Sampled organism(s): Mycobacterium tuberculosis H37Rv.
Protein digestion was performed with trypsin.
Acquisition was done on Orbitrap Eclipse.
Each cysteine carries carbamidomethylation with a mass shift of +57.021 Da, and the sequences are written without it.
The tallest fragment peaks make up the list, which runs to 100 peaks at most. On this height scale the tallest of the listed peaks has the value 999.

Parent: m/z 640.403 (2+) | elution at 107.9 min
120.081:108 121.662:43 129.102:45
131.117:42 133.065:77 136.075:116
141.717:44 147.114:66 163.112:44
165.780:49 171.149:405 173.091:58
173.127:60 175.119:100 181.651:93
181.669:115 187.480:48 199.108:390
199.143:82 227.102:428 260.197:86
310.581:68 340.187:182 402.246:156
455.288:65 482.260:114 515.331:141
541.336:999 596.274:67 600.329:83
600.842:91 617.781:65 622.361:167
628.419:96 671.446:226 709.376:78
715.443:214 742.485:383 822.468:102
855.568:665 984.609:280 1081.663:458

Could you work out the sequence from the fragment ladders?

Since the precursor at m/z 640.403 has charge 2+, its neutral mass is 1278.791 Da.

The y series goes from the C-terminus, and its starting value is water plus a proton (19.018):
y1 147.114: +128.096 = K
y2 260.197: +113.083 = L/I
y ion 671.446: +411.249 = a stretch that the mass alone does not identify
y ion 742.485: +71.039 = A
y ion 855.568: +113.083 = L/I
y ion 984.609: +129.041 = E
y ion 1081.663: +97.054 = P
Gap from the last y ion to MH+: 198.14 = possibly V + V

That gives {198.14}PELA{411.249}LK; these steps do not settle the rest. L stands for leucine or isoleucine, which have the same mass.

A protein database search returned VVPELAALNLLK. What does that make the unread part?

198.14 Da is VV, whose residues add up to 198.137.
411.249 Da is ALNL, whose residues add up to 411.248.
Its calculated mass is 1278.791 Da, and the precursor gives 1278.791.

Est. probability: 99%
Interpreted peaks:
  129.10 y1-H2O
  147.11 y1
  171.15 a2
  199.11 int. PE-CO
  199.14 b2
  227.10 int. PE
  260.20 y2
  340.19 int. PEL
  482.26 int. PELAA
  541.34 y10^2+
  671.45 y6
  742.49 y7
  855.57 y8
  984.61 y9
  1081.66 y10